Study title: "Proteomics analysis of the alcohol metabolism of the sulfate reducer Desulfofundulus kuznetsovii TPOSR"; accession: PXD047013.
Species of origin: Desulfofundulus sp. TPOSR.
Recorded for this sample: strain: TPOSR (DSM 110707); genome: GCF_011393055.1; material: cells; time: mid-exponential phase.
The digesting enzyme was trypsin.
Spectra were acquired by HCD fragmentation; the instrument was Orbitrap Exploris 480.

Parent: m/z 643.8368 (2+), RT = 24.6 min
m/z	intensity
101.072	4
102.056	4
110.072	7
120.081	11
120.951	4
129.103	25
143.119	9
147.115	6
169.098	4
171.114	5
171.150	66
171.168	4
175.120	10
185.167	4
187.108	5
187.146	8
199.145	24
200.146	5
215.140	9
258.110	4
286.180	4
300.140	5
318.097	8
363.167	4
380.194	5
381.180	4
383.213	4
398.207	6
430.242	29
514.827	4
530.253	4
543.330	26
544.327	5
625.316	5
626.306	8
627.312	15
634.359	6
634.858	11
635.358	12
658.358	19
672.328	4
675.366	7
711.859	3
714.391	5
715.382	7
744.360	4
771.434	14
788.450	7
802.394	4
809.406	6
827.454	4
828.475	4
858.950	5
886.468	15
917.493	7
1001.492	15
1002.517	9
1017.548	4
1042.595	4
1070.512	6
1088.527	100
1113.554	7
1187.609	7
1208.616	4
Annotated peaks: 175.120 [y1 +R], 430.242 [y4 +PTG], 543.330 [y5 +L], 658.358 [y6 +D], 771.434 [y7 +L], 886.468 [y8 +D], 1001.492 [y9 +D], 1088.527 [y10 +S], 1187.609 [y11 +V], 199.145 [b2 +VV], 286.180 [b3 +S], 744.360 [b7], 1070.512 [y10-H2O], 171.150 [a2], 169.098 [internal VS-H2O], 187.108 [internal VS], 318.097 [internal SDD]
Candidate peptides: {"VVSDDLDLPTGR": "high"}
Modifications: none
Molecular formula: C54H91N15O21
Theoretical neutral mass: 1285.6514 Da
Precursor mass error: +5.9 ppm
Intensity explained: 55%
Bond coverage: 9 of 11
From protein: Peptidyl-tRNA hydrolase (pth, A0A1M6CUZ0)
Position in protein: 100-111
Measured neutral mass: 1285.659 Da
Termini: one end was not made by the enzyme
Residues whose order the peaks leave open: P9-G11